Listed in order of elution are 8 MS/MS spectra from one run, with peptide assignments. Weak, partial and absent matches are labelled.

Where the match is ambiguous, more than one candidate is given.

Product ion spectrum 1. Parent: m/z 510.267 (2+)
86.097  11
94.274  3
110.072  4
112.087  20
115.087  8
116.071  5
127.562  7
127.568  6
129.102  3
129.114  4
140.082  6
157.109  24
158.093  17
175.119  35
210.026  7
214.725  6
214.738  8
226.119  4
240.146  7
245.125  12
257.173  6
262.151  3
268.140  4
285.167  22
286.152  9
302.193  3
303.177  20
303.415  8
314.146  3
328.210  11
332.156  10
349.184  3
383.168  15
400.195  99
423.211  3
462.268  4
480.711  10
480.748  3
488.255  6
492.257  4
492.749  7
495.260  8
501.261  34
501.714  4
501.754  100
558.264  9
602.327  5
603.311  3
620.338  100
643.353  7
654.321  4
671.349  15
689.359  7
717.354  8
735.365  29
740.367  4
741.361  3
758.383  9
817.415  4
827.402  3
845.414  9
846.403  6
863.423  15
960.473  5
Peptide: RQN[+0.9840]GTLSSR (0.99)
Marked peaks: 86.10 = imm. L/I, 112.09 = imm. R-NH3, 129.11 = a1, 157.11 = y1-H2O, 158.09 = y1-NH3, 175.12 = y1, 245.13 = y2-NH3, 257.17 = a2, 262.15 = y2, 268.14 = b2-NH3, 285.17 = b2, 332.16 = y3-NH3, 349.18 = y3, 383.17 = b3-NH3, 400.20 = b3, 423.21 = b8(2+), 462.27 = y4, 501.26 = precursor-H2O(2+), 501.75 = precursor-NH3(2+), 558.26 = b5, 602.33 = y6-H2O, 603.31 = y6-NH3, 620.34 = y6, 643.35 = a6, 654.32 = b6-NH3, 671.35 = b6, 717.35 = y7-H2O, 735.37 = y7, 740.37 = b7-H2O, 741.36 = b7-NH3, 758.38 = b7, 817.42 = a8, 827.40 = b8-H2O, 845.41 = b8, 846.40 = y8-NH3, 863.42 = y8

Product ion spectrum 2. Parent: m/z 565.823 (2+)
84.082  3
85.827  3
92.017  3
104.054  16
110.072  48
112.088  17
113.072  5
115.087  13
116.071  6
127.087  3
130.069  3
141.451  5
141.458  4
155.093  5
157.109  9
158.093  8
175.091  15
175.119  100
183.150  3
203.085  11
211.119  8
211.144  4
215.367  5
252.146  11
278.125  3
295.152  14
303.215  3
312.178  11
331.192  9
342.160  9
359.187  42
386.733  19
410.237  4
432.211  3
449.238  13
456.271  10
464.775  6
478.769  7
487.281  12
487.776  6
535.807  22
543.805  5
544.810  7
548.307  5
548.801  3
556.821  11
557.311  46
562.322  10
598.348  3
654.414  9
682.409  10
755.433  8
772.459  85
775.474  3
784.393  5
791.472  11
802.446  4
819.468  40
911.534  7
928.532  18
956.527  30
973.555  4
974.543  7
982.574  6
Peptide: MARPIIHHR (0.99)
Marked peaks: 104.05 = imm. M, 110.07 = imm. H, 112.09 = imm. R-NH3, 157.11 = y1-H2O, 158.09 = y1-NH3, 175.09 = a2, 175.12 = y1, 183.15 = internal PI-CO, 203.09 = b2, 211.14 = internal PI, 295.15 = y2-NH3, 312.18 = y2, 331.19 = a3, 342.16 = b3-NH3, 359.19 = b3, 386.73 = y6(2+), 410.24 = b7(2+), 432.21 = y3-NH3, 449.24 = y3, 456.27 = y7-NH3(2+), 478.77 = b8(2+), 556.82 = precursor-H2O(2+), 557.31 = precursor-NH3(2+), 562.32 = y4, 598.35 = internal PIIHH, 654.41 = a6, 682.41 = b6, 755.43 = y6-NH3, 772.46 = y6, 791.47 = a7, 802.45 = b7-NH3, 819.47 = b7, 911.53 = y7-NH3, 928.53 = a8, 956.53 = b8, 982.57 = y8-NH3

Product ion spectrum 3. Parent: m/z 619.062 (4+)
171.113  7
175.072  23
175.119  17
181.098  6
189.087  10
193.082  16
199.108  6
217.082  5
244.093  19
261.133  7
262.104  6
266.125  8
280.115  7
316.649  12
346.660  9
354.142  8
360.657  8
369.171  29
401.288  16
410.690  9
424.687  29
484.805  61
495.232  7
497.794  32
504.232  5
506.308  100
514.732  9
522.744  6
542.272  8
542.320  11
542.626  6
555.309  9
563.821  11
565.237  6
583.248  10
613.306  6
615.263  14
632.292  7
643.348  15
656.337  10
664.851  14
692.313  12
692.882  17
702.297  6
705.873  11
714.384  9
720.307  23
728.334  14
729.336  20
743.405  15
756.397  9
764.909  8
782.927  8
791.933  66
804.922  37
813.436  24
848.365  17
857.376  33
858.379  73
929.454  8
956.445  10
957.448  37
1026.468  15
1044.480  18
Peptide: SEHTQHQPTVSDDPK[+43.0058]ARDLLR (0.80)
Marked peaks: 171.11 = internal PT-CO, 175.12 = y1, 181.10 = internal PT-H2O, 189.09 = a2, 199.11 = internal PT, 217.08 = b2, 266.13 = internal QH, 354.14 = b3, 360.66 = b6(2+), 401.29 = y3, 424.69 = b7(2+), 495.23 = internal TQHQ, 497.79 = y8-NH3(2+), 504.23 = internal HTQH, 506.31 = y8(2+), 514.73 = b9-H2O(2+), 542.63 = y14(3+), 555.31 = y9-NH3(2+), 563.82 = y9(2+), 565.24 = b5-H2O, 583.25 = b5, 615.26 = internal PTVSDD, 656.34 = y11-NH3(2+), 664.85 = y11(2+), 692.31 = a6, 702.30 = b6-H2O, 705.87 = y12-NH3(2+), 714.38 = y12(2+), 720.31 = b6, 756.40 = y13-NH3(2+), 764.91 = y13(2+), 804.92 = y14-NH3(2+), 813.44 = y14(2+), 848.37 = b7, 857.38 = b15-NH3(2+)

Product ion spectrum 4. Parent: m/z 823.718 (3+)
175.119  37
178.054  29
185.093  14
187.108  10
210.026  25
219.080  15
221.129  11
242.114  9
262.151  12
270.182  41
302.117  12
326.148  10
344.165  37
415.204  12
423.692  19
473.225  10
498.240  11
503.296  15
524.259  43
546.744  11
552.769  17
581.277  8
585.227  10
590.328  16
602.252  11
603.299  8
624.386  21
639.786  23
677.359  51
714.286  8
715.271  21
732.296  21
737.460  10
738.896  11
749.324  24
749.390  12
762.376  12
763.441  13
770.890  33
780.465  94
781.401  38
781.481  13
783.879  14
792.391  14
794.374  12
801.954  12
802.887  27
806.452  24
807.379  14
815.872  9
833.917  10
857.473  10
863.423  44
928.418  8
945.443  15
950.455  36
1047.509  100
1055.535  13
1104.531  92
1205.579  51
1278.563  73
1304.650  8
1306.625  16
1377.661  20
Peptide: [+43.0058]-KGNSGDFPVM[+15.9949]ATTGPSGESSGALSR (0.85); else K[+43.0058]GNSGDFPVM[+15.9949]ATTGPSGESSGALSR (0.05)
These differ only in where the modification sits.
Marked peaks, taking the likeliest candidate: 175.12 = y1, 185.09 = internal PS, 219.08 = internal M[+15.9949]A, 242.11 = internal GPS, 262.15 = y2, 326.15 = b3-NH3, 344.17 = internal PVM[+15.9949], 415.20 = internal PVM[+15.9949]A, 423.69 = b8(2+), 473.23 = b9(2+), 503.30 = y5, 524.26 = y11(2+), 546.74 = b10(2+), 552.77 = y12(2+), 585.23 = b6-NH3, 590.33 = y6, 602.25 = b6, 677.36 = y7, 732.30 = b7-NH3, 749.32 = b7, 863.42 = y9, 928.42 = b9-NH3, 945.44 = b9, 950.46 = y10, 1047.51 = y11, 1104.53 = y12, 1205.58 = y13, 1306.63 = y14, 1377.66 = y15

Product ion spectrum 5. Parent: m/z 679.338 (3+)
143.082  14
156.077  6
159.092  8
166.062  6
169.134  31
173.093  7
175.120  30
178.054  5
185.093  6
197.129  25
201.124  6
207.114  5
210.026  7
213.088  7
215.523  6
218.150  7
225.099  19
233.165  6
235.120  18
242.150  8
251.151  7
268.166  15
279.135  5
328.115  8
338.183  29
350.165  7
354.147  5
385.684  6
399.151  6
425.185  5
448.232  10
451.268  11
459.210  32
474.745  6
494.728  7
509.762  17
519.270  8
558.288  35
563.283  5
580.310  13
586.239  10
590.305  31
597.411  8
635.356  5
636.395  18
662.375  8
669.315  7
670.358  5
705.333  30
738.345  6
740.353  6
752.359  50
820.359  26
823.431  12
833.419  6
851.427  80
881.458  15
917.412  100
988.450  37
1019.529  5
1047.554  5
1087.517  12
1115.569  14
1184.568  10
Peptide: SHLIEGDVPVAPDDAAWSR isolated at M+1 (0.99)
Marked peaks: 143.08 = internal AA, 159.09 = imm. W, 169.13 = internal VP-CO, 175.12 = y1, 185.09 = internal PD-CO, 197.13 = internal VP, 213.09 = internal PD, 225.10 = b2, 251.15 = internal HL, 268.17 = internal PVA, 328.12 = internal PDD, 338.18 = b3, 399.15 = internal APDD, 448.23 = y3, 451.27 = b4, 459.21 = y8(2+), 474.75 = b9(2+), 494.73 = y9(2+), 519.27 = y4, 580.31 = b5, 590.31 = y5, 705.33 = y6, 752.36 = b7, 820.36 = y7, 823.43 = a8, 833.42 = b8-H2O, 851.43 = b8, 917.41 = y8, 988.45 = y9, 1047.55 = b10, 1087.52 = y10, 1184.57 = y11

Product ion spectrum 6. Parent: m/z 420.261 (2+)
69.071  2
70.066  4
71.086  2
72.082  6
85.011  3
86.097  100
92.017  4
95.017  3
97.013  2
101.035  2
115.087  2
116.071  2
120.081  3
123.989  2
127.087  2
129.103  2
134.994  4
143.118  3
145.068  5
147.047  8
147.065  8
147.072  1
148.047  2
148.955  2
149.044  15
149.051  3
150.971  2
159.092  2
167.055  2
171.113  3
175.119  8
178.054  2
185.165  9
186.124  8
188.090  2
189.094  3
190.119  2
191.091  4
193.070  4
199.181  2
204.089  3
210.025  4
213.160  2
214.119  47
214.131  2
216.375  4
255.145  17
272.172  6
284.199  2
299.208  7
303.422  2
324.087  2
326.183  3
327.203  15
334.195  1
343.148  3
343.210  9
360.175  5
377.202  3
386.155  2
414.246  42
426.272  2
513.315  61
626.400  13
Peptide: [+43.0058]-GLIVAAPR (0.85)
Marked peaks: 70.07 = imm. P, 72.08 = imm. V, 86.10 = imm. L/I, 101.04 = b1, 143.12 = internal VA-CO, 171.11 = internal VA, 175.12 = y1, 185.17 = internal IV-CO, 186.12 = a2, 213.16 = internal IV, 214.12 = b2, 255.15 = y2-NH3, 272.17 = y2, 284.20 = internal IVA, 299.21 = a3, 326.18 = y3-NH3, 327.20 = b3, 343.21 = y3, 414.25 = y4, 426.27 = b4, 513.32 = y5, 626.40 = y6

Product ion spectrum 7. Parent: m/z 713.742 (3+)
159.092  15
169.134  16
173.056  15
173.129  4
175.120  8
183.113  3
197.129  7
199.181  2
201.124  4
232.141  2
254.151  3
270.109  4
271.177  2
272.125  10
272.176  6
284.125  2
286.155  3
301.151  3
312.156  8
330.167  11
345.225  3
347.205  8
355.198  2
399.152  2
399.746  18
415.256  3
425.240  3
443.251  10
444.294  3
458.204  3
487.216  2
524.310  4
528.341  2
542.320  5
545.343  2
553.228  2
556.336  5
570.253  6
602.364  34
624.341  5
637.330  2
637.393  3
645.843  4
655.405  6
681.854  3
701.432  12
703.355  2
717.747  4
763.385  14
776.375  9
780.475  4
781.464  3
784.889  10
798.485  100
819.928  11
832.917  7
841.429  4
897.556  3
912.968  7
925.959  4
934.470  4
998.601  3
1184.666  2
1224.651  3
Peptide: no reliable match

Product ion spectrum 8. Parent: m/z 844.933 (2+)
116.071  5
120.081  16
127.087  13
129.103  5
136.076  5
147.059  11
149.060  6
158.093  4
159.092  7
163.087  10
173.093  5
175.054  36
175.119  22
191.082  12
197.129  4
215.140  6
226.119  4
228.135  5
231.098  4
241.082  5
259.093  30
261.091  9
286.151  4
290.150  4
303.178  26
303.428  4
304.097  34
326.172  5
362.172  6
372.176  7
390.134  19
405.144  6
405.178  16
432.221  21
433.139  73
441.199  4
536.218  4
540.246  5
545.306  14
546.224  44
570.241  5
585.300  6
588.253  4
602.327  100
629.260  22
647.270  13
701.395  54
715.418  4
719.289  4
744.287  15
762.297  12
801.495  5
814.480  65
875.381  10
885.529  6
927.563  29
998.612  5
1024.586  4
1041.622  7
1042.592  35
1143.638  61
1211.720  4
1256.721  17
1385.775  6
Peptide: [+43.0058]-MEELTDILVGLEQR (0.90)
Marked peaks: 147.06 = a1, 158.09 = y1-NH3, 175.05 = b1, 175.12 = y1, 197.13 = internal LT-H2O, 215.14 = internal LT, 231.10 = internal EE-CO, 241.08 = internal EE-H2O, 259.09 = internal EE, 286.15 = y2-NH3, 303.18 = y2, 304.10 = b2, 372.18 = internal EEL, 405.14 = a3, 432.22 = y3, 433.14 = b3, 545.31 = y4, 546.22 = b4, 585.30 = y5-NH3, 602.33 = y5, 629.26 = b5-H2O, 647.27 = b5, 701.40 = y6, 744.29 = b6-H2O, 762.30 = b6, 814.48 = y7, 875.38 = b7, 927.56 = y8, 1024.59 = y9-H2O, 1042.59 = y9, 1143.64 = y10, 1256.72 = y11, 1385.78 = y12

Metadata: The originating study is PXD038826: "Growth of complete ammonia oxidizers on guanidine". Sample origin: Candidatus Nitrospira inopinata. The sample was digested using trypsin. Recorded with HCD fragmentation (instrument: Q Exactive HF).